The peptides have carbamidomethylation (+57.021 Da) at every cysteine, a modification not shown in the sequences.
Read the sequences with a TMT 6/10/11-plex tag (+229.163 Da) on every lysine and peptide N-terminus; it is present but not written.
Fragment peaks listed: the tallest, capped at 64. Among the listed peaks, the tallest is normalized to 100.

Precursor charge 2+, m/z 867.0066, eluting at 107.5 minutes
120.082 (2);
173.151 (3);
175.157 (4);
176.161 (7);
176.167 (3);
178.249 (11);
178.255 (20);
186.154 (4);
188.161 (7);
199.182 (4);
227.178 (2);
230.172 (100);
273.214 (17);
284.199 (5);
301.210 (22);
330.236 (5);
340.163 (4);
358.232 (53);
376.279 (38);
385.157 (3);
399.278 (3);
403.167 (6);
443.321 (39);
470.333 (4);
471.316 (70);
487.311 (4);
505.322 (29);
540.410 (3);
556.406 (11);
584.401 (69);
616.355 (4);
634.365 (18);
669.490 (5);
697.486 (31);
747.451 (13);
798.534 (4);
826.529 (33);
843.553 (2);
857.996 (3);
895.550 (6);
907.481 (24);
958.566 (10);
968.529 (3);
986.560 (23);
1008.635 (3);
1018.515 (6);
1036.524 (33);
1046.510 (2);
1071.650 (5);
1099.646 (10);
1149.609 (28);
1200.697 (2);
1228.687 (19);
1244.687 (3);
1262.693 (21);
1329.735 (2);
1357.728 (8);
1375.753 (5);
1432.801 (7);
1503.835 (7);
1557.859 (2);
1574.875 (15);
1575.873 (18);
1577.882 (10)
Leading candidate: AGILIECLEEK 99%
Precursor error: +8.1 ppm
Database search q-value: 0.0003
Observed mass: 1731.999 Da
Cleavage: one end was not made by the enzyme
Stretches of unproven order: none
Fragment assignments: [(230.172, "tag ion"), (471.316, "b3"), (584.401, "b4"), (358.232, "b2"), (443.321, "a3"), (376.279, "y1"), (1036.524, "y6"), (826.529, "b6"), (697.486, "b5"), (505.322, "y2"), (1149.609, "y7"), (907.481, "y5"), (986.560, "b7"), (301.210, "b1"), (1262.693, "y8"), (1228.687, "b9"), (634.365, "y3"), (273.214, "a1"), (747.451, "y4"), (556.406, "a4"), (958.566, "a7"), (1099.646, "b8"), (1357.728, "b10"), (1432.801, "y10"), (403.167, "int IEC"), (1018.515, "y6-H2O"), (284.199, "int GIL"), (330.236, "a2"), (669.490, "a5"), (1071.650, "a8"), (487.311, "y2-H2O"), (798.534, "a6"), (199.182, "int IL-CO"), (616.355, "y3-H2O"), (385.157, "int IEC-H2O"), (857.996, "p-H2O^2+"), (1244.687, "y8-H2O"), (1329.735, "a10"), (227.178, "int IL"), (1200.697, "a9")]

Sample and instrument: The biological material was derived from Desulfitobacterium hafniense DCB-2. Sample details: strain: DCB-2; material: cells; extract: OFF-Gel peptide fraction; fraction: 02. Protease: trypsin. Mass spectrometer Orbitrap Fusion Lumos, fragmentation HCD.